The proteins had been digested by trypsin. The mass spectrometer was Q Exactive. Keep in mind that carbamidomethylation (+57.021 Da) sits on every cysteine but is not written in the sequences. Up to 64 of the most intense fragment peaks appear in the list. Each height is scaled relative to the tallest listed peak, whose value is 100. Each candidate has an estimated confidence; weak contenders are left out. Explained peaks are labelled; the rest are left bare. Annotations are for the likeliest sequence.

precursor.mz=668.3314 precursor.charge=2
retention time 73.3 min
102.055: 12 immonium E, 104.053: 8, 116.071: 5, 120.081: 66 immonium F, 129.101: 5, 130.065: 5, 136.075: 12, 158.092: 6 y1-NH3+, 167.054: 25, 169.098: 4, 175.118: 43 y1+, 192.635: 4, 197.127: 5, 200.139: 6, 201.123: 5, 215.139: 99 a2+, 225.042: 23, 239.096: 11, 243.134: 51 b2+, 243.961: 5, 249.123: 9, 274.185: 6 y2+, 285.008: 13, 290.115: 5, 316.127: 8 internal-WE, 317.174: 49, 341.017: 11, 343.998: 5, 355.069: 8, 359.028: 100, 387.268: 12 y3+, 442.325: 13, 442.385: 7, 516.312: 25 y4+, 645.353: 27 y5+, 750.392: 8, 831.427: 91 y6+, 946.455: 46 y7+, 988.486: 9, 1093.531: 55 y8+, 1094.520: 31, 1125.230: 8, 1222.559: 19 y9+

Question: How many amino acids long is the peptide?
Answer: The peptide is 10 residues long.

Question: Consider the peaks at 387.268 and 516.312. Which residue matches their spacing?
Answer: Gap: 129.044 | Match: glutamate (E) | Residue mass: 129.043

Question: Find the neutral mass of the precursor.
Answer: Taking the proton mass 1.00728 off the m/z and then multiplying by 2 gives 1334.648 Da.

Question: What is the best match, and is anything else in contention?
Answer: IEFDWEEIVR [99%]

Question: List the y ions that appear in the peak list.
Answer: y1, y2, y3, y4, y5, y6, y7, y8 and y9.

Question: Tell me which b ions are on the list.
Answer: b2.